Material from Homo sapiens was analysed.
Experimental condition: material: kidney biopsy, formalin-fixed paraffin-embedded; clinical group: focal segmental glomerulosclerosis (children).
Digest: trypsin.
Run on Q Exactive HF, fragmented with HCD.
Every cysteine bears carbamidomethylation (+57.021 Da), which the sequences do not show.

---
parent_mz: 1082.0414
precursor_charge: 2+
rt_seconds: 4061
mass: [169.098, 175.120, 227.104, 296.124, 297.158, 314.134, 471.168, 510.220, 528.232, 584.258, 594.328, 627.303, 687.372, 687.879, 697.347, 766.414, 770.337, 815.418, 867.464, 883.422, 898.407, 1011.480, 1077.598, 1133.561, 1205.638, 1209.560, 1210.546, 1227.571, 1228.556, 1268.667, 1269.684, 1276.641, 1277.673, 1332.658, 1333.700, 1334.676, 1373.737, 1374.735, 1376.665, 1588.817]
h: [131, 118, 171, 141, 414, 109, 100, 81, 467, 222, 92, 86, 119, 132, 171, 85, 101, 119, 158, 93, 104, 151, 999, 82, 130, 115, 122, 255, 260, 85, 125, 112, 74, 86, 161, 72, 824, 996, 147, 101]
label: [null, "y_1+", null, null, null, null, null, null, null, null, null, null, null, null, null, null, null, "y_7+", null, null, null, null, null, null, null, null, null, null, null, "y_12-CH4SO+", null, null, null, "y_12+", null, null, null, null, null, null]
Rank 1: SGPVEDFVSLAM(ox)VGGHLEFR
Posterior probability: 0.60
Not ruled out: SPLAEEGRLNCSTSPEIFR, 0.05
Precursor neutral mass: 2162.068 Da